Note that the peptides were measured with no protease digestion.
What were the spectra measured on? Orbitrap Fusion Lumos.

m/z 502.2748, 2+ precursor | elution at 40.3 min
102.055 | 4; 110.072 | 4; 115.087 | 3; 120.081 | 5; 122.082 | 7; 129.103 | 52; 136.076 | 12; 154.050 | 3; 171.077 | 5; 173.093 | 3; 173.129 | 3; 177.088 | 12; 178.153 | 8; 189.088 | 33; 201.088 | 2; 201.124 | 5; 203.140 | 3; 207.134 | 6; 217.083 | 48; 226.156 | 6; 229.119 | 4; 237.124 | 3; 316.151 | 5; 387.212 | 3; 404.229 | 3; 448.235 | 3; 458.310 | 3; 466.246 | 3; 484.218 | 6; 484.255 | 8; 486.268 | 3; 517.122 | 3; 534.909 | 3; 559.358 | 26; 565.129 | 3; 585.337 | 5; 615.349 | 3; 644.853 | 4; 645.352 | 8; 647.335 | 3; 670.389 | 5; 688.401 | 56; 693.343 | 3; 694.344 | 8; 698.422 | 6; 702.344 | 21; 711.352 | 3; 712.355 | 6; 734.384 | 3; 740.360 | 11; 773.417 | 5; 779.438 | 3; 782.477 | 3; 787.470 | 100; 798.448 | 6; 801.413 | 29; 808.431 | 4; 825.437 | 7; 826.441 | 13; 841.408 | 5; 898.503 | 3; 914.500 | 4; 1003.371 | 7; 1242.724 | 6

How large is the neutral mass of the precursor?
From (m/z − 1.00728) × 2 we get 1002.535 Da.

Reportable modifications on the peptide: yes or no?
Negative.

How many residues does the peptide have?
9 residues long.

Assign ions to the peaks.
y2+ = 203.14, y4+ = 458.31, y5+ = 559.36, y6+ = 688.40, y7+ = 787.47, b2+ = 217.08, b3+ = 316.15, b6+ = 702.34, b7+ = 801.41, b8+ = 914.50, y6-H2O+ = 670.39, y8-H2O+ = 898.50, a2+ = 189.09, a7+ = 773.42, int EV-CO = 201.12, int EV = 229.12, int VETR = 486.27, immonium E = 102.06

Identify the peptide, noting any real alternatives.
  SEVETRVIA (confidence 0.99)

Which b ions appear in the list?
b2, b3, b6, b7 and b8.

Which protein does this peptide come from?
NADH dehydrogenase [ubiquinone] iron-sulfur protein 6, mitochondrial (NDUFS6, O75380), residues 78 to 86.